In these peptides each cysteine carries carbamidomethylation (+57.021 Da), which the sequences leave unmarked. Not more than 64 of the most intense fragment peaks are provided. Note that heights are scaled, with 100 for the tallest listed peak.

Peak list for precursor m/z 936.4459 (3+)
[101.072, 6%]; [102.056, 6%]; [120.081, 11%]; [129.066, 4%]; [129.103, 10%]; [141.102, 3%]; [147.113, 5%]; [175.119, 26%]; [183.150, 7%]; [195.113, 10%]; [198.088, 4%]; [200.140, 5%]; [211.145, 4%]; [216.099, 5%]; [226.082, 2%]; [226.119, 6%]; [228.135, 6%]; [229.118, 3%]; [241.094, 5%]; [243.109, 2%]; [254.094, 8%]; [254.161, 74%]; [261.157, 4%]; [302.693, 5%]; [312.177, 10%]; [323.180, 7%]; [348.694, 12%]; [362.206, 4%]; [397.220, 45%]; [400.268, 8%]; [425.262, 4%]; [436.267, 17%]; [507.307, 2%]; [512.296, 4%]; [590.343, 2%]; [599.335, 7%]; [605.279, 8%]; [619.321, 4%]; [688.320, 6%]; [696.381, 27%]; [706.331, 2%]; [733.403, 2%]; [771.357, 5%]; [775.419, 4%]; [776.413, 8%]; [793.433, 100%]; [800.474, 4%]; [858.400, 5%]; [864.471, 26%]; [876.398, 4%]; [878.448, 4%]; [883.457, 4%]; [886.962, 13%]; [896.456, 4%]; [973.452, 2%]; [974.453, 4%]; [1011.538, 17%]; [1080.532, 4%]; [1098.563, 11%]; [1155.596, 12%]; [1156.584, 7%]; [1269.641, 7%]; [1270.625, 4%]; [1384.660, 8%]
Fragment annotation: [(175.119, "y_1"), (312.177, "y_2"), (425.262, "y_3"), (512.296, "y_4"), (599.335, "y_5"), (696.381, "y_6"), (348.694, "y_6^2"), (793.433, "y_7"), (397.220, "y_7^2"), (864.471, "y_8"), (1011.538, "y_9"), (1098.563, "y_10"), (1155.596, "y_11"), (1269.641, "y_12"), (1384.660, "y_13"), (254.161, "b_2"), (605.279, "b_5"), (706.331, "b_6"), (775.419, "y_7-H2O"), (776.413, "y_7-NH3"), (323.180, "b_3-H3PO4"), (436.267, "b_4-H3PO4"), (507.307, "b_5-H3PO4"), (688.320, "b_6-H2O"), (876.398, "b_8-H2O"), (883.457, "b_9-H3PO4"), (195.113, "PP internal"), (198.088, "SQ-H2O internal"), (200.140, "NL-CO internal"), (216.099, "SQ internal"), (228.135, "NL internal"), (229.118, "LD internal"), (243.109, "QN internal"), (619.321, "PPSSIH internal"), (101.072, "imm Q"), (120.081, "imm F")]
Match: RPS[Phospho]IATTSSSQNLDNGSFAPPSSIHR
Est. probability: 99%
Mods: phosphorylation on S3 | Elemental formula: C114H184N37O44P | Precursor mass error: +4.4 ppm | Explained intensity: 78% | Cleavages seen: 16 of 25 | Protein match: M protein, serotype 2.1 (NCU08962, Q7S7F2) | Residues: 210-235 | Species: Neurospora crassa

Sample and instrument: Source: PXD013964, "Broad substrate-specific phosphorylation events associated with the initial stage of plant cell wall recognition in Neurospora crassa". The biological material was derived from Neurospora crassa. Recorded for this sample: strain: FGSC 2489; genotype: wild type; medium: Vogel's salts, pre-grown on 2% sucrose; treatment: D-xylose; dose: 2 mM; time: 2 minute; extract: IMAC phosphopeptide enrichment. Proteolytic enzyme: trypsin. The data come from Q Exactive.